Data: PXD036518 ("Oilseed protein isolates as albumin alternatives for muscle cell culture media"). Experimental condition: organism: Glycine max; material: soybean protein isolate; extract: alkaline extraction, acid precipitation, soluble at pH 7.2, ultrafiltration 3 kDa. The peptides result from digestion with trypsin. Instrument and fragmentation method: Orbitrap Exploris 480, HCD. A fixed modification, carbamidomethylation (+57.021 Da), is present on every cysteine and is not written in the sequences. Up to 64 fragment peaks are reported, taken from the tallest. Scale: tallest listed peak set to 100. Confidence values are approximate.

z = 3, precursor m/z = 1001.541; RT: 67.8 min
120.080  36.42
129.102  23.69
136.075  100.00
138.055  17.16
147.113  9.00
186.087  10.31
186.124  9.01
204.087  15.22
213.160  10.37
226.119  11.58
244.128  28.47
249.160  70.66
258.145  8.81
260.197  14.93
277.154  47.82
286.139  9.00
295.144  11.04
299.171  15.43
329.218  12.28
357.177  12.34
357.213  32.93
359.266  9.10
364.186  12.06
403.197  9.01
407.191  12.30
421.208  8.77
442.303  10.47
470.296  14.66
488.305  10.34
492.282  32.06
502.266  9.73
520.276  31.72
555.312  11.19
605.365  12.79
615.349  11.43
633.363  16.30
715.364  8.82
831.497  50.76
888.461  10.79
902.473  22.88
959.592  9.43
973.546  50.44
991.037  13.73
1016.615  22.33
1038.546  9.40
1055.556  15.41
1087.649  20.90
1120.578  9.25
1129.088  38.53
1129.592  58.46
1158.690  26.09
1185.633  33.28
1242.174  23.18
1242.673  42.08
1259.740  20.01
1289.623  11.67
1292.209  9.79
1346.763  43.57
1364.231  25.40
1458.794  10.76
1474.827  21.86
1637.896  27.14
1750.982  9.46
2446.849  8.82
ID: YLSGVILFEETLYQSTAAGKPFVEVLK, 99%
PTMs: none; Formula: C142H220N30O41; Monoisotopic mass: 3001.6052 Da; Backbone bonds with an ion: 22 of 26; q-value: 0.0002; Precursor neutral mass: 3001.601 Da; Order taken from the database: Y1-L2, E10-T11, P21-V23
Assignments: imm(F) at 120.080; y1-H2O+ at 129.102; imm(Y) at 136.075; y1+ at 147.113; internal GK at 186.124; internal VI at 213.160; internal SGV-H2O at 226.119; internal SGV at 244.128; a2+ at 249.160; internal LSG at 258.145; y2+ at 260.197; b2+ at 277.154; internal LSGV at 357.213; y3+ at 359.266; b3+ at 364.186; b4-H2O+ at 403.197; b4+ at 421.208; y4-H2O+ at 470.296; y4+ at 488.305; a5+ at 492.282; b5-H2O+ at 502.266; b5+ at 520.276; a6+ at 605.365; b6-H2O+ at 615.349; b6+ at 633.363; y7+ at 831.497; y8+ at 959.592; y18++ at 991.037; y9+ at 1016.615; y19++ at 1055.556; y10+ at 1087.649; y20-NH3++ at 1120.578; y20++ at 1129.088; y20++ iso1 at 1129.592; y11+ at 1158.690; y21++ at 1185.633; y22++ at 1242.174; y22++ iso1 at 1242.673; y12+ at 1259.740; y13+ at 1346.763; y14+ at 1474.827; y15+ at 1637.896; y16+ at 1750.982